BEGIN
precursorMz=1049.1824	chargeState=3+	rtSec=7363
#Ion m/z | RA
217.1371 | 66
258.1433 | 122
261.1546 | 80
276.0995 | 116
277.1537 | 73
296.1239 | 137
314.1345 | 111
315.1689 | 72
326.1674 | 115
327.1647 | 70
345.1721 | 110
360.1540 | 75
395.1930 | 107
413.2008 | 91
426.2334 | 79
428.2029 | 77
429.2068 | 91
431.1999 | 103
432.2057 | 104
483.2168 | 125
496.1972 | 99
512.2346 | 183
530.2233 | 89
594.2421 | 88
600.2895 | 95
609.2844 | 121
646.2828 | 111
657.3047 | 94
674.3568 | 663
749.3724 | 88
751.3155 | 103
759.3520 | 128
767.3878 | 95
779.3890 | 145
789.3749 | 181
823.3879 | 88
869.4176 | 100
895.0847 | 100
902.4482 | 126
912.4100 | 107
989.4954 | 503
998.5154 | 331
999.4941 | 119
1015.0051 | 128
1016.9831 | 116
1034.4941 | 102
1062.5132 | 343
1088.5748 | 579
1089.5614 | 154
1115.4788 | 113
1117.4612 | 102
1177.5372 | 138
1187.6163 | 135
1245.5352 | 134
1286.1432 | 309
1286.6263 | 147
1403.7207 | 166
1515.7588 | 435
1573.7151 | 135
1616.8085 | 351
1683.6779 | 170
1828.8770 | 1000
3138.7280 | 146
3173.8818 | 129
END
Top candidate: M(+15.99)GAEAVLALMDAKPDTPAC(+57.02)VVSLDGNQTVR
Estimated probability: 85%
Not ruled out: anything else (15%)
Modifications: oxidation on M1 and carbamidomethylation on C19; Formula: C131H221N37O46S3; Error: +0.0 ppm; Bonds covered: 10 of 29; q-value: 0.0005; Protein: ATP-dependent 6-phosphofructokinase (MEDL_38709, A0A8S3T2K9); Order not shown by the fragments: M1-A3, E4-V6, L7-K13, P14-D15, P17-C19, S22-L23, G25-R30
Annotated peaks: 1828.8770 y(17), 674.3568 y(6), 1088.5748 y(10), 989.4954 y(9), 1515.7588 y(14), 1616.8085 y(15), 1286.1432 y(24)^2+, 789.3749 y(7), 296.1239 PDT-H2O internal, 1187.6163 y(11), 276.0995 b(3), 314.1345 PDT internal, 395.1930 y(7)^2+, 749.3724 y(14)-H2O^2+, 360.1540 LMD internal

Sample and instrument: Species sampled: Mytilus edulis. Conditions of this sample: material: digestive gland mitochondria; extract: phosphoprotein enrichment; treatment: hypoxia-reoxygenation (10 min anoxia, 15 min reoxygenation). The enzyme used for digestion was trypsin. The mass spectrometer was Q Exactive.